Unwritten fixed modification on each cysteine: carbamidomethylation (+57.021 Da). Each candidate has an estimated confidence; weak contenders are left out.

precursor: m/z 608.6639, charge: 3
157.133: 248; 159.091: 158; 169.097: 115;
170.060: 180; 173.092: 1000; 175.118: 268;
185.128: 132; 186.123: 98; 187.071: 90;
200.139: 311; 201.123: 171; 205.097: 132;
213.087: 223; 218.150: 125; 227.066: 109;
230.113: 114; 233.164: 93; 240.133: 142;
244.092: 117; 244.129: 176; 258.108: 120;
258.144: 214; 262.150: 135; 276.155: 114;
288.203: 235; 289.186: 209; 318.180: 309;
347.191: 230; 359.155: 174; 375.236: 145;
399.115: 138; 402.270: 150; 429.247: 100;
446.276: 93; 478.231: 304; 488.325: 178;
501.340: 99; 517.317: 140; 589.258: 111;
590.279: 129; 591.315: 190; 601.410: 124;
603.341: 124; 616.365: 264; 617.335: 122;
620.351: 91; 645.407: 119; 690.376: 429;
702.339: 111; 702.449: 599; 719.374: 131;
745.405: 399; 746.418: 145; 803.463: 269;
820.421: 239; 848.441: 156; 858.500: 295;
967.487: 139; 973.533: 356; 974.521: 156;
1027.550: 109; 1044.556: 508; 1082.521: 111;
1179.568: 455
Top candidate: KGFIAKPDFTQIMAEK [99%]
Mods: none
Precursor error: +2.6 ppm
Explained intensity: 27%
Bond coverage: 13 of 15
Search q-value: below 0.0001
Source protein: Metallo-beta-lactamase family protein (SPO3036, Q5LP16)
Protein's organism: Ruegeria pomeroyi
Precursor neutral mass: 1822.970 Da
Ions assigned: 276.16 -> y2+, 347.19 -> y3+, 478.23 -> y4+, 591.32 -> y5+, 719.37 -> y6+, 820.42 -> y7+, 967.49 -> y8+, 1082.52 -> y9+, 1179.57 -> y10+, 848.44 -> y15++, 186.12 -> b2+, 446.28 -> b4+, 517.32 -> b5+, 645.41 -> b6+, 429.25 -> b8++, 617.34 -> b11++, 258.14 -> y2-H2O+, 169.10 -> b2-NH3+, 318.18 -> internal GFI, 589.26 -> internal PDFTQ

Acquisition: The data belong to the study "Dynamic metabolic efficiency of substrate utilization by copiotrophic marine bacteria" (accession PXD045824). Species in the dataset: Alteromonas macleodii and Ruegeria pomeroyi DSS-3. The sample: strain: DSS-3; material: cells; medium: acetate. Proteins were subjected to digestion with trypsin. Instrument used: Orbitrap Fusion.